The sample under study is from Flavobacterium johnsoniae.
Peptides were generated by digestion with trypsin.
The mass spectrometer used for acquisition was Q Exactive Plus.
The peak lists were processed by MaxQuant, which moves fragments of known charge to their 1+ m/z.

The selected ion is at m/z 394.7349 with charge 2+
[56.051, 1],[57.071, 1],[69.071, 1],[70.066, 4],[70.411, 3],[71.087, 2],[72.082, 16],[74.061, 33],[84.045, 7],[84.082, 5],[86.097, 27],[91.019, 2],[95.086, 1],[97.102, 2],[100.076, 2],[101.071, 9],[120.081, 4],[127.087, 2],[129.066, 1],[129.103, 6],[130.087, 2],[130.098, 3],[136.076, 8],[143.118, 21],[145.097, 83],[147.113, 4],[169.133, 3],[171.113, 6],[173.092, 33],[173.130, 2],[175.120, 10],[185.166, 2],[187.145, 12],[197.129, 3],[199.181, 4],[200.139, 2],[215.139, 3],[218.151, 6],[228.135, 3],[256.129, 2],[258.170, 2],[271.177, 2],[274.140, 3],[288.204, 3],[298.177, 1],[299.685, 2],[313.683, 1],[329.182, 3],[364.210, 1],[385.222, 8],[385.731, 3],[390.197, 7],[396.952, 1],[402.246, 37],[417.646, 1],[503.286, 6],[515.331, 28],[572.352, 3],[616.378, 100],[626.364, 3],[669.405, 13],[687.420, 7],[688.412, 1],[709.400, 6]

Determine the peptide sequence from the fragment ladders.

Since the precursor at m/z 394.7349 has charge 2+, its neutral mass is 787.455 Da.

y ladder (C-terminus first), start = water + proton (19.018):
y1 175.120: +156.102 = R
y2 288.204: +113.084 = L/I
y3 402.246: +114.042 = N
y4 515.331: +113.085 = L/I
y5 616.378: +101.047 = T
y6 687.420: +71.042 = A
Remainder from the last y ion to MH+: 101.04 = T

In the b series, reading runs from the N-terminus and begins at a proton (1.007):
b2 173.092: +172.085 = a gap that may be A + T (this step gives no order)
b3 274.140: +101.048 = T

The sequence assigned to this spectrum is TATINIR, and its computed mass is 787.455 Da. The mass differences alone cannot distinguish L from I.

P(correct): 0.99
Labelled peaks: y5 at 616.378, a2 at 145.097, y3 at 402.246, b2 at 173.092, a1 at 74.061, y4 at 515.331, imm L/I at 86.097, y6-18 at 669.405, TI-28 internal at 187.145, y1 at 175.120, y3-17 at 385.222, y6 at 687.420, prec-18^2+ at 385.731, TI-18 internal at 197.129, IN internal at 228.135, y2 at 288.204, TI internal at 215.139, b3 at 274.140, TIN internal at 329.182, IN-28 internal at 200.139, y4^2+ at 258.170, b3-18 at 256.129, y2-17 at 271.177, y5-18^2+ at 299.685